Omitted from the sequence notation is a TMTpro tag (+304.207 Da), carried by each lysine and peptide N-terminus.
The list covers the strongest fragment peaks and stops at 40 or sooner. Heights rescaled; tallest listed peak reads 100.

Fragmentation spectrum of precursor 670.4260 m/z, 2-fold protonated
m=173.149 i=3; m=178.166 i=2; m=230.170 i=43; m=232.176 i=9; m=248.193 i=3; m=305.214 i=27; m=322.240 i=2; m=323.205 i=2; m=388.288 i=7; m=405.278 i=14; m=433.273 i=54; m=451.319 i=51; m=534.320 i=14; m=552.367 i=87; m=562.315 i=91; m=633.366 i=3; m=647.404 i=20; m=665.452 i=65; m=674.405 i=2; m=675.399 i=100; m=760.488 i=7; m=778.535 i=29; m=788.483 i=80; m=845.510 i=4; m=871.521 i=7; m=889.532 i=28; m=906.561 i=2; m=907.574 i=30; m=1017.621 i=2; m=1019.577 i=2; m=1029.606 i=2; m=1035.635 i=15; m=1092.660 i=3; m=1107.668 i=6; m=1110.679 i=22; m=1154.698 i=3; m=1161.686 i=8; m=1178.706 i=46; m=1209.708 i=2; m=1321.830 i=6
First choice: AGEILTK
Reliability: 99%
Chemical formula: C48[13C]14H108N10[15N]4O17 | Theoretical neutral mass: 1338.8368 Da | Bonds covered: 5 of 6
Fragment annotation: 305.21 = tag ion, 405.28 = a2, 433.27 = b2, 451.32 = y1, 534.32 = a3, 552.37 = y2, 562.32 = b3, 647.40 = a4, 665.45 = y3, 675.40 = b4, 760.49 = a5, 778.54 = y4, 788.48 = b5, 871.52 = b6-H2O, 889.53 = b6, 907.57 = y5

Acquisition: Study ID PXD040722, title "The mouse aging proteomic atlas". The sample originates from Mus musculus. Sample details: strain: C57BL/6J; genotype: wild type; mixed in run: ages 6, 15, 24 and 30 months. The protein sample was treated with trypsin for digestion. Instrument | Orbitrap Fusion Lumos.